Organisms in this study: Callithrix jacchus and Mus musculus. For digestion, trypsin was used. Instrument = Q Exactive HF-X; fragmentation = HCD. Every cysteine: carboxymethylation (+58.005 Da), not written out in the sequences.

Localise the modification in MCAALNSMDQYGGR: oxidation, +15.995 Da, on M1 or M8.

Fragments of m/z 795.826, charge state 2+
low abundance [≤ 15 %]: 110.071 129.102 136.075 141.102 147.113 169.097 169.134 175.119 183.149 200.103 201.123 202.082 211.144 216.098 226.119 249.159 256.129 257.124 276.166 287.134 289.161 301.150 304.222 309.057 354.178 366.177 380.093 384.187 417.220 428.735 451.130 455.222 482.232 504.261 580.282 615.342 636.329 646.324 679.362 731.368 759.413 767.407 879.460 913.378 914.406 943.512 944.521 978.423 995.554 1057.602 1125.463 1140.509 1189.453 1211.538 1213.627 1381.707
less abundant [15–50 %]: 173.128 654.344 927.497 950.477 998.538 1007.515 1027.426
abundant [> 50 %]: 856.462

The ions b2 at 309.057, b3 at 380.093 and y9 at 1027.426 fit M1 and not M8. The modification is located at M1, i.e. M[Oxidation]CAALNSMDQYGGR.

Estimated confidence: 90%
Assignments: immonium Y at 136.08, y1 at 175.12, y3 at 289.16, b2 at 309.06, b3 at 380.09, b4 at 451.13, y5 at 580.28, y8 at 913.38, y9 at 1027.43, y10 at 1140.51, y11 at 1211.54
Further peaks fit a co-eluting peptide: LPSPTSAPQQPASQAAPLTQGQGR (3+, m/z 796.75): b2 at 211.14, y4 at 417.22, y6 at 646.32, b7 at 654.34, y7 at 759.41, y8 at 856.46, b9 at 879.46, y9 at 927.50, y10 at 998.54, b10 at 1007.52, y12 at 1213.63, y14 at 1381.71